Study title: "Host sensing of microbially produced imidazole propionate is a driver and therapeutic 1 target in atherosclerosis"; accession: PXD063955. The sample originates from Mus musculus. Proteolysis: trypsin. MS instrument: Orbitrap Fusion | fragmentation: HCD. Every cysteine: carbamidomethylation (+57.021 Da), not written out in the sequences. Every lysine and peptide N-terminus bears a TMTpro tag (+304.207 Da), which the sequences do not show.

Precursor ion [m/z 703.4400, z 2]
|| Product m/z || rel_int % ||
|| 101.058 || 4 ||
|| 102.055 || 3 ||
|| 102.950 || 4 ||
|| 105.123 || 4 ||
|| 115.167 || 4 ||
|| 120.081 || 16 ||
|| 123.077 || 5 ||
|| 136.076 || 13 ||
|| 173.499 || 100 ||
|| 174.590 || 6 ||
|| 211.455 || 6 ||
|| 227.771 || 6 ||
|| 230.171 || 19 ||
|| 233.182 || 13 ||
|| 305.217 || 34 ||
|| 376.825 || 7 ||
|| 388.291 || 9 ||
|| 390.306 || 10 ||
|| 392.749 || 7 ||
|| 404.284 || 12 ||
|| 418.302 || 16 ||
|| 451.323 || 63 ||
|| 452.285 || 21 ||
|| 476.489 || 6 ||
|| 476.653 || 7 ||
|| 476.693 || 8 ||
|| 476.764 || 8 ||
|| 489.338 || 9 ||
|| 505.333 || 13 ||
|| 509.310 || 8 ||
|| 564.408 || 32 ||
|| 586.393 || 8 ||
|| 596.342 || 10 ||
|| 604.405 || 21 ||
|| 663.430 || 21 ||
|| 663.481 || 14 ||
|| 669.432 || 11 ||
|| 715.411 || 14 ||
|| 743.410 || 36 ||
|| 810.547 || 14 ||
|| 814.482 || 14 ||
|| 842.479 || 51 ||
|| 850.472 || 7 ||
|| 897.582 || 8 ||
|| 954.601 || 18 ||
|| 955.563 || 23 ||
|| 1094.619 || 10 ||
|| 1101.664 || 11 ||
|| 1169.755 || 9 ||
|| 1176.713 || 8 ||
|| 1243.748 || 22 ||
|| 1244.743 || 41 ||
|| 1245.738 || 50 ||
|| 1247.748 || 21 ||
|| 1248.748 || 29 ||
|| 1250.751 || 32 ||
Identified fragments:
y1 +K: 451.32
y2 +L: 564.41
y3 +V: 663.48
y4 +F: 810.55
y5 +S: 897.58
y6 +G: 954.60
b1 +F: 452.29
b2 +G: 509.31
b3 +S: 596.34
b4 +F: 743.41
b5 +V: 842.48
b6 +L: 955.56
a4: 715.41
a5: 814.48
Imm-F: 120.08
tag ion: 305.22
Top candidate: FGSFVLK
Confidence: 0.99
Modified residues: only the fixed ones | Calculated monoisotopic mass: 1404.8626 Da | Precursor mass error: +2.0 ppm | Bonds covered: 6 of 6 | From protein: Uridine 5'-monophosphate synthase (Umps, P13439) | Residues: 23-29 | Neutral mass: 1404.865 Da | Order not fixed by the main ion series: none